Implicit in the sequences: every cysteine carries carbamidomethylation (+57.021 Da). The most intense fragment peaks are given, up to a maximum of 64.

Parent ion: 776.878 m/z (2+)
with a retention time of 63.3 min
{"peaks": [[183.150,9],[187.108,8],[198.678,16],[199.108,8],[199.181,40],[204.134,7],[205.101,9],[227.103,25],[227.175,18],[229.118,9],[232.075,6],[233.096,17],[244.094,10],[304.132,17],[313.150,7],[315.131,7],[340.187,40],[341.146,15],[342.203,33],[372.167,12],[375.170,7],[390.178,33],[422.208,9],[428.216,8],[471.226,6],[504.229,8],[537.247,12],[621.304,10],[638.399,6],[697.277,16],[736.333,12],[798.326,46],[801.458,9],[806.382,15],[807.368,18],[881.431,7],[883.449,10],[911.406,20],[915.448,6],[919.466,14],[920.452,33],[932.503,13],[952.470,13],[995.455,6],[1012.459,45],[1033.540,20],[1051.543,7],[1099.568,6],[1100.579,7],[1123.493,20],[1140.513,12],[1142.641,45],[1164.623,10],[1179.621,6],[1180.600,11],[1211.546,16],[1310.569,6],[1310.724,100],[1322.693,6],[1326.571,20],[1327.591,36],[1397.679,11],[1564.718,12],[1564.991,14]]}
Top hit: ILDAQTITCFHSF - 0.99
Mods: only the fixed ones
Calculated monoisotopic mass: 1551.7392 Da
Bonds covered: 9 of 12
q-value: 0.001
Peptide ends: one end was not made by the enzyme
Ions assigned: 199.18 a2; 227.18 b2; 315.13 DAQ internal; 342.20 b3; 372.17 y3-H2O; 375.17 ITC internal; 390.18 y3; 428.22 LDAQ internal; 537.25 y4; 697.28 y5; 798.33 y6; 911.41 y7; 1012.46 y8; 1123.49 y9-NH3; 1140.51 y9; 1211.55 y10; 1326.57 y11

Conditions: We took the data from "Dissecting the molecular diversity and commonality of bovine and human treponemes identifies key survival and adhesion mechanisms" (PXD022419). Experimental condition: organism: Treponema phagedenis; material: cell pellet. The peptides result from digestion with trypsin. Instrument | Q Exactive.